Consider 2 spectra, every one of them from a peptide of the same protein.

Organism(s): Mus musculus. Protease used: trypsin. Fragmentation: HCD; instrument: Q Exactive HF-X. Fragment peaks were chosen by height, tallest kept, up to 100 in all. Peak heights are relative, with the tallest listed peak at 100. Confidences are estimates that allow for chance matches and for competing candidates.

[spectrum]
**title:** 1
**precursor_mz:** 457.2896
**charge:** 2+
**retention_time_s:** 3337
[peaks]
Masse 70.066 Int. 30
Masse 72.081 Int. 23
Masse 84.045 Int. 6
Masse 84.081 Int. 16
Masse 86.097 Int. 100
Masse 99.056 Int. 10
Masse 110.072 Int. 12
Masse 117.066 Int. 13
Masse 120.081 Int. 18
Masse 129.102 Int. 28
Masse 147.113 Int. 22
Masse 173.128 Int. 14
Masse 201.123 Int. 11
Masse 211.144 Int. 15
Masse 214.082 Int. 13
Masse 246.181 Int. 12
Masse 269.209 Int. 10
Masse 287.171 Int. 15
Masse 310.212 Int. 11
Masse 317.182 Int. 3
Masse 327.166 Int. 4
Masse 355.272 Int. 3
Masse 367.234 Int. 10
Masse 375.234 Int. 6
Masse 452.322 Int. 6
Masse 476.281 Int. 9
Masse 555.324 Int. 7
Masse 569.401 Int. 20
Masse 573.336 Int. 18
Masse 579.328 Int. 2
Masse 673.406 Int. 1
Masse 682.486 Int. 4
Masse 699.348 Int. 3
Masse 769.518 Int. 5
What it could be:
- GSSLIPLVK (almost certain)
Interpreted peaks:
imm P 70.066
imm V 72.081
imm K-NH3 84.081
imm L/I 86.097
a2 117.066
y1-H2O 129.102
y1 147.113
int. SL-CO 173.128
int. SL 201.123
int. IP 211.144
b3-H2O 214.082
y2 246.181
int. PLV 310.212
b4-H2O 327.166
y5 569.401
y6 682.486
y7 769.518

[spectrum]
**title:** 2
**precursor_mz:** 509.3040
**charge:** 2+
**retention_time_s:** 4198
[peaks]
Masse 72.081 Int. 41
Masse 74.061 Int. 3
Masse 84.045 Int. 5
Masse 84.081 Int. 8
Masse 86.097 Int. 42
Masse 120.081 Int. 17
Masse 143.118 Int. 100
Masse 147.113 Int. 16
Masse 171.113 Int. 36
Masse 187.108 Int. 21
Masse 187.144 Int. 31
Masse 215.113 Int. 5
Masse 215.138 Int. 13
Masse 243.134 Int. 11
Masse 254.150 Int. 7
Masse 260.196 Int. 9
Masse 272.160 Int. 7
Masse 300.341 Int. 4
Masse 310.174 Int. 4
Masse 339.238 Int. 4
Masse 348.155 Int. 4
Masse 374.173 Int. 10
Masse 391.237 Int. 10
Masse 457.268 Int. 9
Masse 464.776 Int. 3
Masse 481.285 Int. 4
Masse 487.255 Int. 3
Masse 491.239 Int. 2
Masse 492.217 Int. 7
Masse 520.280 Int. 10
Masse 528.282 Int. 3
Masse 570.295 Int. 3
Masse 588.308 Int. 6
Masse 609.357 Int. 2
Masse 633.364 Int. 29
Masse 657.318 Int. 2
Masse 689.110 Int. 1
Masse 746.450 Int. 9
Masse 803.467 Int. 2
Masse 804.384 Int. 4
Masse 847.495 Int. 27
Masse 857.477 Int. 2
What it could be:
- AVTILEMIK (almost certain)
Interpreted peaks:
imm V 72.081
imm T 74.061
imm E-H2O 84.045
imm K-NH3 84.081
imm L/I 86.097
a2 143.118
y1 147.113
b2 171.113
int. TI-CO 187.144
int. TI 215.138
int. LE 243.134
b3-H2O 254.150
y2 260.196
b3 272.160
int. LEM 374.173
y3 391.237
int. TILE 457.268
y8-H2O²⁺ 464.776
int. ILEM 487.255
y4 520.280
b6-H2O 609.357
y5 633.364
y6 746.450
y7 847.495

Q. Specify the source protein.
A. Enhancer of polycomb homolog 1 (Epc1, Q8C9X6).

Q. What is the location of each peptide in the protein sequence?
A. GSSLIPLVK (187-195), AVTILEMIK (244-252).

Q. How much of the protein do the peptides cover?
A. Of the 813 residues in the protein, the peptides cover 18, or 2%.